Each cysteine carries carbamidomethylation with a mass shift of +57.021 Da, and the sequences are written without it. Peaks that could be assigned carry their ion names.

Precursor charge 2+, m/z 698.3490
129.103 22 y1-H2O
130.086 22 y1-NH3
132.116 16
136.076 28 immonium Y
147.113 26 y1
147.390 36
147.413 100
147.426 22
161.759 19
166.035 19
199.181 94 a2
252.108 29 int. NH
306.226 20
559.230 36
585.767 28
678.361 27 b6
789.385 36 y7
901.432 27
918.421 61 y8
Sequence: IINHEAYGTSYK
Probability correct: 0.90
Formula: C63H94N16O20 | Monoisotopic mass: 1394.6830 Da | Error: +0.3 ppm | Share of listed intensity explained: 52% | Backbone bonds with an ion: 4 of 11 | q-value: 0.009 | Species: Trichoplusia ni | Observed mass: 1394.683 Da

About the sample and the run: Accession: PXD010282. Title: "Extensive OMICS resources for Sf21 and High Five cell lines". The study covers Spodoptera frugiperda and Trichoplusia ni. Sample conditions: strain: High Five; material: cells; extract: tryptic peptides, high pH reversed-phase prefractionated; method: MaxQuant Andromeda peak list, HCD FTMS. Proteolytic enzyme: trypsin. Fragment peaks have been charge-reduced to 1+ wherever their charge could be determined.